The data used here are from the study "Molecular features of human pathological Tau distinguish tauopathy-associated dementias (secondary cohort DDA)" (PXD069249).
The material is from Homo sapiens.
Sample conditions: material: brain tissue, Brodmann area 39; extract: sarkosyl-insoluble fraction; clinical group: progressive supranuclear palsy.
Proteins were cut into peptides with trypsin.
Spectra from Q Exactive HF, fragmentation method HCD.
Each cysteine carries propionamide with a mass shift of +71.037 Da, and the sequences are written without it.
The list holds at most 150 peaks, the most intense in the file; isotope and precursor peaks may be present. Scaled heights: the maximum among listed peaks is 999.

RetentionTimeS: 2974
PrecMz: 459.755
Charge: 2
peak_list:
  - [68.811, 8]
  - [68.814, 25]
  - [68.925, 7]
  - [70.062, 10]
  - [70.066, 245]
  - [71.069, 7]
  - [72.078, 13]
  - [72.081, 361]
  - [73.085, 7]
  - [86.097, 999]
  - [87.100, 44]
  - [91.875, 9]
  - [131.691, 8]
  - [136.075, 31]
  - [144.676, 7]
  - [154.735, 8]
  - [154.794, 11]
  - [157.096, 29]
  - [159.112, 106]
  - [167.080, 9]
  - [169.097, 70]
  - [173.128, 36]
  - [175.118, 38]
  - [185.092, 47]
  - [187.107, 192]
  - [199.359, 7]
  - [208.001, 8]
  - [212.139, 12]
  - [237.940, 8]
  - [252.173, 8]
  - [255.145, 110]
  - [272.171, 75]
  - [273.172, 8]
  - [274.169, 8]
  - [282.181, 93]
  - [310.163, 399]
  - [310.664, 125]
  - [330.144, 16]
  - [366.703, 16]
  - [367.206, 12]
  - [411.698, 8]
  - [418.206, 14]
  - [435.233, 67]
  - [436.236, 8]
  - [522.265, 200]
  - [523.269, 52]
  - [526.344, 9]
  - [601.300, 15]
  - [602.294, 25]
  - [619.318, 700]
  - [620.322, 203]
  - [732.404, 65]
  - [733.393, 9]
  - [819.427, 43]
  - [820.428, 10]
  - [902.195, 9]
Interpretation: VSLPSYPR 99%
PTMs: none | Share of listed intensity explained: 94% | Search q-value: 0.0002 | From protein: Neurocan core protein (NCAN, O14594)
Marked peaks:
immonium P 70.066
immonium P+i 71.069
immonium V 72.081
immonium V+i 73.085
immonium L/I 86.097
immonium L/I+i 87.100
immonium Y 136.075
int(PS-CO) 157.096
a2 159.112
int(PS-H2O) 167.080
b2-H2O 169.097
y1 175.118
int(PS) 185.092
b2 187.107
y2-NH3 255.145
y2 272.171
y2+i 273.172
b3-H2O 282.181
y5²⁺ 310.163
y5²⁺+i 310.664
y6²⁺ 366.703
y6²⁺+i 367.206
y3-NH3 418.206
y3 435.233
y3+i 436.236
y4 522.265
y4+i 523.269
y5-NH3 602.294
y5 619.318
y5+i 620.322
y6 732.404
y7 819.427
y7+i 820.428